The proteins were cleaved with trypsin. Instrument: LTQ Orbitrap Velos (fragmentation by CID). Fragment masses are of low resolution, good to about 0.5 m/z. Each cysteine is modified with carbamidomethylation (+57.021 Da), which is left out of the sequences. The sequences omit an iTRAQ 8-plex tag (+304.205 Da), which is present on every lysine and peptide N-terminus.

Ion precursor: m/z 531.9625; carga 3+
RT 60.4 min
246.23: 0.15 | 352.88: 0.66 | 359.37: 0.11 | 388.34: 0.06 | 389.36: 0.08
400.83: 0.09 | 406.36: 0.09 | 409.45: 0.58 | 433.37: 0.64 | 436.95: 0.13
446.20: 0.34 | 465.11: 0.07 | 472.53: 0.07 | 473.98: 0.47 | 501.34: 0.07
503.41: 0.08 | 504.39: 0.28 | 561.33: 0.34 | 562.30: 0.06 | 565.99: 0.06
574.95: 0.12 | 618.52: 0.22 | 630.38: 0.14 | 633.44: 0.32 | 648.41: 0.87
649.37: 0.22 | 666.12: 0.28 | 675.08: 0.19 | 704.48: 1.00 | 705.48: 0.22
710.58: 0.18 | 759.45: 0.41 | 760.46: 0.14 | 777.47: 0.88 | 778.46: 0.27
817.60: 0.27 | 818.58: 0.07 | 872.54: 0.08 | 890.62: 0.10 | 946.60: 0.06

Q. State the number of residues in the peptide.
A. 12 residues in total.

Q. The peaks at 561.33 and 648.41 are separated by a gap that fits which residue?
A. The two peaks differ by 87.08; this matches serine (S), residue mass 87.03.

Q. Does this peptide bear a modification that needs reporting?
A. No reportable modification.

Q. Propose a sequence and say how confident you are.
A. TLNALESDSLAR
Assignment confidence: near certain, 99%

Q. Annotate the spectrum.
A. 246.23 [y2] | 359.37 [y3] | 561.33 [y5] | 648.41 [y6] | 777.47 [y7] | 389.36 [y7(2+)] | 890.62 [y8] | 406.36 [b1] | 633.44 [b3] | 704.48 [b4] | 352.88 [b4(2+)] | 817.60 [b5] | 409.45 [b5(2+)] | 946.60 [b6] | 473.98 [b6(2+)] | 574.95 [b8(2+)] | 618.52 [b9(2+)] | 675.08 [b10(2+)] | 710.58 [b11(2+)] | 630.38 [y6-18] | 872.54 [y8-18] | 436.95 [y8-18(2+)] | 472.53 [y9-18(2+)] | 501.34 [b2-18] | 465.11 [b6-18(2+)] | 565.99 [b8-18(2+)] | 666.12 [b10-18(2+)] | 446.20 [y4 or y8(2+)] | 562.30 [y5+i] | 649.37 [y6+i] | 705.48 [b4+i] | 778.46 [y7+i] | 818.58 [b5+i]

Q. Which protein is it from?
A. RCG55996 (rCG_55996, A6IAZ6, Rattus norvegicus), residues 557 to 568; it is shared, with other genes numbering 1.

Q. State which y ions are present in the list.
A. y2, y3, y5, y6, y7 and y8.

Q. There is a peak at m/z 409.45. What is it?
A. The peak at m/z 409.45 is b5(2+): the first 5 residues (TLNAL), charge 2+.